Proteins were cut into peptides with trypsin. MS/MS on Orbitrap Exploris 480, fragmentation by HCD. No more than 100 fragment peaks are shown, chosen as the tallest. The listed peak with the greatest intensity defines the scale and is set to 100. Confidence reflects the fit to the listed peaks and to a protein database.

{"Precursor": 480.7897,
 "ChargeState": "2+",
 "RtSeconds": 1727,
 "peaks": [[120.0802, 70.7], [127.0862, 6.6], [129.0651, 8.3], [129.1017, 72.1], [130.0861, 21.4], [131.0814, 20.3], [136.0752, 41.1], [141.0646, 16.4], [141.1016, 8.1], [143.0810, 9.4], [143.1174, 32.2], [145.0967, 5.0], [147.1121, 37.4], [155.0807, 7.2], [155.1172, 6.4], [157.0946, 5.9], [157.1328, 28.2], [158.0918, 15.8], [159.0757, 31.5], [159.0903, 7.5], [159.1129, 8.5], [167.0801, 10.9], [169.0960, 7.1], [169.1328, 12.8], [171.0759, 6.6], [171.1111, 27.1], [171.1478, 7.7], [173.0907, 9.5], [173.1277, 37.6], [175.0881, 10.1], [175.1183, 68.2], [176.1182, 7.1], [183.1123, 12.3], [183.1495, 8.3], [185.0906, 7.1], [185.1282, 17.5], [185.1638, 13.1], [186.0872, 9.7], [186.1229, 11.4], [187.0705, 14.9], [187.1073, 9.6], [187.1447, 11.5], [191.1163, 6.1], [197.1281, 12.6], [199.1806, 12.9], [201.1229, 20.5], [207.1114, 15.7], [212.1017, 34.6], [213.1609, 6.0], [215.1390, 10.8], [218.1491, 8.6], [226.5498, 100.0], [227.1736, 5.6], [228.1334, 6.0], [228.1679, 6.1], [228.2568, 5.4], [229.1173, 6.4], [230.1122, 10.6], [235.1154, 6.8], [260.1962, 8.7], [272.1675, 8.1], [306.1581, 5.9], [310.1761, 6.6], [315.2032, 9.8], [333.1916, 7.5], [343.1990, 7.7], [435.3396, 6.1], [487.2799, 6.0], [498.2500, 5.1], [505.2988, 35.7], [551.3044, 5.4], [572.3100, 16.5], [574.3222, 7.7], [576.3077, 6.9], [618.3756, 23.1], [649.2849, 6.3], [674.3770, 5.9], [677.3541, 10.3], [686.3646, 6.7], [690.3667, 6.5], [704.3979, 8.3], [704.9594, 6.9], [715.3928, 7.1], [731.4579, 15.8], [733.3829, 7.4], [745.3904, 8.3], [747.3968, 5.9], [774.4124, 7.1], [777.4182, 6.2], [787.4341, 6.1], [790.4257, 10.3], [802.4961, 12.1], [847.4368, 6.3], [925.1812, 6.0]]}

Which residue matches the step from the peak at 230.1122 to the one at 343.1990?
Gap: 113.0868 | Match: leucine or isoleucine (L/I) | Residue mass: 113.0841

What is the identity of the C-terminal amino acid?
K (lysine).

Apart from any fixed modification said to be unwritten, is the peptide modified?
No modifications to list.

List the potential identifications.
ASALIGTTVK
Estimated probability: 99%
Not ruled out: -

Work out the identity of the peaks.
y1-H2O 129.1017, y1 147.1121, y5 505.2988, b3-H2O 212.1017, b2 159.0757, y6 618.3756, y1-NH3 130.0861, a2 131.0814, b2-H2O 141.0646, y7 731.4579, y8 802.4961, b3 230.1122, a4 315.2032, b4 343.1990, b8 715.3928, y2-H2O 228.1679, y5-H2O 487.2799

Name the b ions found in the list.
b2, b3, b4 and b8.

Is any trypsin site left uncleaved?
No.